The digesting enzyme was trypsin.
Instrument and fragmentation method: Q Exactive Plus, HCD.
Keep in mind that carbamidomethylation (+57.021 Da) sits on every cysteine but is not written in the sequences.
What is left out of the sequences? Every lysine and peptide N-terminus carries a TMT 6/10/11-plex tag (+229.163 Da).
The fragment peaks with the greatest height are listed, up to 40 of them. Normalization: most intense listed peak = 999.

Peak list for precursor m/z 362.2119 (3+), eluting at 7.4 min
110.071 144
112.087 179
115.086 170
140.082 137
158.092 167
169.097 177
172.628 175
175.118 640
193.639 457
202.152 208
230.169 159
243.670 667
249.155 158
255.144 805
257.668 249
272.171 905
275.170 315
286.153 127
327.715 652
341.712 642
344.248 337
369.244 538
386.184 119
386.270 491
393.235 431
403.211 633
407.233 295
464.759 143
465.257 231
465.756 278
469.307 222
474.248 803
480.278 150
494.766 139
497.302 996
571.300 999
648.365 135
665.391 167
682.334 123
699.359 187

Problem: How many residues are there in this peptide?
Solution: Peptide length = 7 residues.

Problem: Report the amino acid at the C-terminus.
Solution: Arginine, written R.

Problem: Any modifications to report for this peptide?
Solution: No, there is none to report.

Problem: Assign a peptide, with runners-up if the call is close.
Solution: RQPAMPR
Certainty: firm

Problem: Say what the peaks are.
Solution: {"y1": 175.118, "y2": 272.171, "y3": 403.211, "y4": 474.248, "y5": 571.300, "y5(2+)": 286.153, "y6": 699.359, "b1": 386.270, "b1(2+)": 193.639, "b2(2+)": 257.668, "b4(2+)": 341.712, "b5(2+)": 407.233, "y1-17": 158.092, "y2-17": 255.144, "y3-17": 386.184, "y6-17": 682.334, "b2-17": 497.302, "b2-17(2+)": 249.155, "b4-17": 665.391, "internal PA": 169.097, "imm(R-17)": 112.087, "intact tag": 230.169}

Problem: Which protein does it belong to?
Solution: 60S ribosomal protein l21-like protein (CTHT_0011760, G0S0Z3, Chaetomium thermophilum), residues 130 to 136.

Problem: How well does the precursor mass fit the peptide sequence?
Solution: The calculated m/z comes out at 362.2131, for an error of -3.3 ppm.

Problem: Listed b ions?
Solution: b1, b2, b4 and b5.